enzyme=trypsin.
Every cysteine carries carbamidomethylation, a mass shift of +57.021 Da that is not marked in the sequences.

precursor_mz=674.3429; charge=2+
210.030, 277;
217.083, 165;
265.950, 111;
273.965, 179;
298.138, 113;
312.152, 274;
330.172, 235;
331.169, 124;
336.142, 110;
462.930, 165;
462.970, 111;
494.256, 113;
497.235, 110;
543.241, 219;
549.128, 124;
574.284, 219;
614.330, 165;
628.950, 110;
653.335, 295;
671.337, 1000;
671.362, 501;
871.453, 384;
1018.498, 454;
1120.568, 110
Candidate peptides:
1. DTIFSLPPSNEK - highly likely
Molecular formula: C60H94N14O21; Monoisotopic mass: 1346.6718 Da; Share of listed intensity explained: 45%; Cleavages seen: 5 of 11; Stretches of unproven order: D1-T2, F4-L6, S9-K12
Assigned peaks:
210.030, 277 [?];
217.083, 165 [b2];
265.950, 111 [?];
273.965, 179 [?];
298.138, 113 [?];
312.152, 274 [b3-H2O];
330.172, 235 [b3];
331.169, 124 [?];
336.142, 110 [?];
462.930, 165 [?];
462.970, 111 [?];
494.256, 113 [?];
497.235, 110 [?];
543.241, 219 [?];
549.128, 124 [?];
574.284, 219 [y5];
614.330, 165 [?];
628.950, 110 [?];
653.335, 295 [y6-H2O];
671.337, 1000 [y6];
671.362, 501 [?];
871.453, 384 [b8];
1018.498, 454 [?];
1120.568, 110 [?]